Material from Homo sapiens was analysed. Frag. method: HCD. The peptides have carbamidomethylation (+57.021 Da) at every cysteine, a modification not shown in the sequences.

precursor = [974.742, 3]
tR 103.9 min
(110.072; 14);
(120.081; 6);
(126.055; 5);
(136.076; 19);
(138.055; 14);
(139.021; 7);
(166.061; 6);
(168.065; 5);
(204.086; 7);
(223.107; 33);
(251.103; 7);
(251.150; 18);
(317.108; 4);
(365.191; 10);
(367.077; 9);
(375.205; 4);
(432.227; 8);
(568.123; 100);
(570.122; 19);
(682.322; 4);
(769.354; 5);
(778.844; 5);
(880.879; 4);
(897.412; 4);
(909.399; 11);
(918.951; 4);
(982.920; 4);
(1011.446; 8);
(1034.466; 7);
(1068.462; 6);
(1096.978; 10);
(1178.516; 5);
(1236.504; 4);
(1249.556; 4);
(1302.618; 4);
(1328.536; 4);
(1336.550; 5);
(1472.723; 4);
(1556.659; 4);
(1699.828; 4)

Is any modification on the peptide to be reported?
No reportable modification.

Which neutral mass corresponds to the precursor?
By the relation M = (m/z − 1.00728) × 3, M is 2921.204 Da.

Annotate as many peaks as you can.
375.205 (y3+ +PMK); 432.227 (y4+ +G); 682.322 (y6+ +SY); 769.354 (y7+ +S); 897.412 (y8+ +Q); 1034.466 (y9+ +H); 1249.556 (y11+ +SQ); 1556.659 (y14+ +GSY); 778.844 (y14++); 880.879 (y16++ +GF); 909.399 (y17++ +G); 982.920 (y18++ +F); 1011.446 (y19++ +G); 1068.462 (y20++ +N); 1096.978 (y21++ +G); 1178.516 (y22++ +Y); 1336.550 (y26++); 251.103 (b2+ +SY); 223.107 (a2+); 317.108 (GGSD internal); 110.072 (H immonium); 120.081 (F immonium); 136.076 (Y immonium)

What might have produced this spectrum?
SYGGSDYGNGFGGFGSYSQHQSSYGPMK, 0.99